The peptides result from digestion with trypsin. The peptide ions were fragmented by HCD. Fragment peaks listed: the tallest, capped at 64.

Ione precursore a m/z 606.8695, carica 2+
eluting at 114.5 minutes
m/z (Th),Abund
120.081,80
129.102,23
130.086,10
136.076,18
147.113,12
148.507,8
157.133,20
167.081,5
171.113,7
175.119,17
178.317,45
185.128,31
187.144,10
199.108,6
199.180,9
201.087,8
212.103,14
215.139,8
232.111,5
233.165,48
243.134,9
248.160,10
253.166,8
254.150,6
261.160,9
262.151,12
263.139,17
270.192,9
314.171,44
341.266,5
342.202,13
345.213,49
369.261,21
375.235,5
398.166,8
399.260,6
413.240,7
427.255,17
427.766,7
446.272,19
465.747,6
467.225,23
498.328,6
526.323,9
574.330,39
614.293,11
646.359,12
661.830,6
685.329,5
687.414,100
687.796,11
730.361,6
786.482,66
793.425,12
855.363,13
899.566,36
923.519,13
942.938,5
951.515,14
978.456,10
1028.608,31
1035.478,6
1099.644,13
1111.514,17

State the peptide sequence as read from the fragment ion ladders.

Precursor m/z 606.8695, charge 2+, neutral mass 1211.724 Da.

y series, C-terminal residue first, counted from water plus a proton (19.018):
y1 175.119: +156.101 = R
y2 262.151: +87.032 = S
y3 375.235: +113.084 = L/I
y4 446.272: +71.037 = A
y5 574.330: +128.058 = Q
y6 687.414: +113.084 = L/I
y7 786.482: +99.068 = V
y8 899.566: +113.084 = L/I
y9 1028.608: +129.042 = E
y10 1099.644: +71.036 = A
Gap between the last y ion and the whole peptide (MH+): 113.09 = L/I

b fragments, read from the N-terminus, starting with one proton (1.007):
b2 185.128: +184.121 = a gap, perhaps A + L/I
b3 314.171: +129.043 = E
b4 427.255: +113.084 = L/I
b5 526.323: +99.068 = V

The matching sequence is LAELVLQALSR, which has a calculated mass of 1211.724 Da. Telling L from I takes more than these masses.

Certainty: 0.99
Fragment ions:
y1 +R 175.119
y2 +S 262.151
y3 +L 375.235
y4 +A 446.272
y5 +Q 574.330
y6 +L 687.414
y7 +V 786.482
y8 +L 899.566
y9 +E 1028.608
y10 +A 1099.644
b2 +LA 185.128
b3 +E 314.171
b4 +L 427.255
b5 +V 526.323
a2 157.133
a4 399.260
a5 498.328
AE internal 201.087
EL-CO internal 215.139
EL internal 243.134
ELV internal 342.202
AELV internal 413.240